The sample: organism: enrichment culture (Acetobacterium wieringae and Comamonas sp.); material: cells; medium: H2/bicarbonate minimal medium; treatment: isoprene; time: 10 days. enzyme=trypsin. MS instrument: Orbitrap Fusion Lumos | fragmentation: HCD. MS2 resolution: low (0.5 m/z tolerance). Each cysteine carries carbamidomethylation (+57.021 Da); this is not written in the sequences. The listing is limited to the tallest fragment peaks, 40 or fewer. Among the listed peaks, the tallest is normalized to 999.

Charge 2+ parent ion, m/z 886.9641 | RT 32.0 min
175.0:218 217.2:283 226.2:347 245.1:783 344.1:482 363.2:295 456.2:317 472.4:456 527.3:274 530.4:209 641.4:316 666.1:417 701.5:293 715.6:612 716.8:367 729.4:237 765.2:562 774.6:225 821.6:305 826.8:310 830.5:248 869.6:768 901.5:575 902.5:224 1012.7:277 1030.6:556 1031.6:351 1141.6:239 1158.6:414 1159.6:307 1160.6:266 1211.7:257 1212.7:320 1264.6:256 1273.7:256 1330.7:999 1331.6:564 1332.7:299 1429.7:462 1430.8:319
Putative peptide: MLVVGDKEAEGGDLALR
Confidence: 0.99
Competing matches: nothing close
Modified residues: none | Theoretical neutral mass: 1771.9138 Da | Precursor error: -0.1 ppm | Backbone bonds with an ion: 12 of 16 | Measured neutral mass: 1771.914 Da | Specificity: one end was not made by the enzyme
Labelled peaks:
1330.7  y13+
245.1  b2+
715.6  y14++
901.5  y9+
1331.6  y13+ isotope
765.2  y15++
1030.6  y10+
344.1  b3+
1429.7  y14+
472.4  y4+
666.1  y13++
1158.6  y11+
1031.6  y10+ isotope
1430.8  y14+ isotope
1159.6  y11+ isotope
821.6  y16++
701.5  y7+
217.2  a2+
1273.7  y12+
830.5  y8+
1141.6  y11-NH3+
902.5  y9+ isotope
175.0  y1+